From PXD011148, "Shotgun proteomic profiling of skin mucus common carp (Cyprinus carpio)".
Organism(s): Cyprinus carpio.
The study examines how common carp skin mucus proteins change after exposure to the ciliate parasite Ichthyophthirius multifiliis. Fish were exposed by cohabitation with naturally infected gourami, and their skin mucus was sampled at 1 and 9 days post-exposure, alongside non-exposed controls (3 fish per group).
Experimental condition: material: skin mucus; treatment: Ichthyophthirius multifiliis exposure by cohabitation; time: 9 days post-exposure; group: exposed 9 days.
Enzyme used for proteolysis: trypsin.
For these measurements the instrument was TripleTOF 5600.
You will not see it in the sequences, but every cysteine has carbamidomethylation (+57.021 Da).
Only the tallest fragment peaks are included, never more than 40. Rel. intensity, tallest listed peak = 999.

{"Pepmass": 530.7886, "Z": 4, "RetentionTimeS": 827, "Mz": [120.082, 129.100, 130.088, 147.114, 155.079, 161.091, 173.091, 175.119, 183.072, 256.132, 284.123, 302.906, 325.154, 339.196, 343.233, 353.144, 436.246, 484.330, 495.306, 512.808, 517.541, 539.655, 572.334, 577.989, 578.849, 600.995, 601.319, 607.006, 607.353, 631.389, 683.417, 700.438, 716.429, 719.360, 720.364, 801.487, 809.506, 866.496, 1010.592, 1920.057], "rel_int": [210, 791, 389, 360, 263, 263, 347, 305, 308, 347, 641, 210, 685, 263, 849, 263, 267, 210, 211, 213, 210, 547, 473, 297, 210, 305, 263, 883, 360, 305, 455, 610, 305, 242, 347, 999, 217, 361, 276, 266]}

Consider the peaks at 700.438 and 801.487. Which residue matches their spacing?
A difference of 101.049 is observed; it matches threonine (T), residue mass 101.048.

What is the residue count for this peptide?
Length: 19 residues.

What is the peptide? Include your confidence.
EATSDGQFKLNKTQTKPVK
How sure: 99%

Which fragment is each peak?
| m/z | ion |
|---|---|
| 147.114 | y1+ |
| 343.233 | y3+ |
| 700.438 | y6+ |
| 801.487 | y7+ |
| 578.849 | y10++ |
| 716.429 | y12++ |
| 539.655 | y14+++ |
| 866.496 | y15++ |
| 577.989 | y15+++ |
| 607.006 | y16+++ |
| 1920.057 | y17+ |
| 130.088 | y1-NH3+ |
| 683.417 | y6-NH3+ |
| 284.123 | b3-H2O+ |
| 173.091 | a2+ |
| 120.082 | F immonium |

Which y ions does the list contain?
y1, y3, y6, y7, y10, y12, y14, y15, y16 and y17.

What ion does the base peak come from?
Peak at m/z 801.487, assigned y7+: the last 7 residues (TQTKPVK), charge 1+.

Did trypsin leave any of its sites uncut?
2 in total, after K9 and K12.